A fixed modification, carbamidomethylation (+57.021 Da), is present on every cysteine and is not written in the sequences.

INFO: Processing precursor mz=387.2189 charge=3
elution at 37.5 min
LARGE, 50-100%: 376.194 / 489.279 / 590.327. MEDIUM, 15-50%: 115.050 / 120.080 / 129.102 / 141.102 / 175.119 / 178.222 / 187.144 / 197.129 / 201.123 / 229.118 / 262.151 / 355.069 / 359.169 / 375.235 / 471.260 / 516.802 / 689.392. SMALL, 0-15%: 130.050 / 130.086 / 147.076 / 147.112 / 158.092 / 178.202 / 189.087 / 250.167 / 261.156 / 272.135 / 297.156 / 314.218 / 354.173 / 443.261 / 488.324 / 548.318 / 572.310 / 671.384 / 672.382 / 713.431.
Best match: VEK[+114.0429]VTISNR
Probability: 0.99
Chemical formula: C48H86N16O17; Mass error: -0.7 ppm; Residues the ladder does not order: V1-E2, S7-N8
Matched peaks: [(376.194, "y3"), (489.279, "y4"), (590.327, "y5"), (175.119, "y1"), (201.123, "a2"), (689.392, "y6"), (359.169, "y3-NH3"), (229.118, "b2"), (471.260, "b3"), (158.092, "y1-NH3"), (272.135, "y2-NH3"), (572.310, "y5-H2O"), (443.261, "a3")]

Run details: The sample was sourced from Homo sapiens. The sample: strain: HEK293T; material: cells; genotype: mysterin RING finger mutant (H4014N) overexpression; extract: K-ε-GG ubiquitin remnant peptide enrichment. For digestion, trypsin was used. Instrument: Orbitrap Fusion Lumos (fragmentation by HCD).